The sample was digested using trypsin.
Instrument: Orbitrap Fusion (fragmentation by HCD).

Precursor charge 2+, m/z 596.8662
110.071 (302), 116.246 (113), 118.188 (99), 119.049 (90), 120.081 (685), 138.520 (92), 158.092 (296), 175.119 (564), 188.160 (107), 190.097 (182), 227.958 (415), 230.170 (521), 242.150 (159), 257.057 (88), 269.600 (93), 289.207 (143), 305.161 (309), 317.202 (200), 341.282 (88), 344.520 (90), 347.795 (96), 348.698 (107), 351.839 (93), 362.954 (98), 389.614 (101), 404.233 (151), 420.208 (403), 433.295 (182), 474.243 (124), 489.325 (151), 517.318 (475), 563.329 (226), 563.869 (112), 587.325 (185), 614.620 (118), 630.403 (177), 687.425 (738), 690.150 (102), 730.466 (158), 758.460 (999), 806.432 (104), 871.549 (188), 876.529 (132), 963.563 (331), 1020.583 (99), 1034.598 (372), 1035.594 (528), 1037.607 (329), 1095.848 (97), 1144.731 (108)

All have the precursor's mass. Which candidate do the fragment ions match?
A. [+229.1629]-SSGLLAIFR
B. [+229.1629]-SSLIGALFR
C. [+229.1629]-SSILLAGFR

B - [+229.1629]-SSLIGALFR.

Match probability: 99%
Matched peaks:
| m/z | ion |
|---|---|
| 120.08 | immonium F |
| 158.09 | y(1)-NH3 |
| 175.12 | y(1) |
| 230.17 | tag ion |
| 242.15 | int IGA |
| 289.21 | a(1) |
| 305.16 | y(2)-NH3 |
| 317.20 | b(1) |
| 404.23 | b(2) |
| 489.33 | a(3) |
| 517.32 | b(3) |
| 563.33 | y(5) |
| 630.40 | b(4) |
| 687.43 | b(5) |
| 730.47 | a(6) |
| 758.46 | b(6) |
| 871.55 | b(7) |
| 876.53 | y(8) |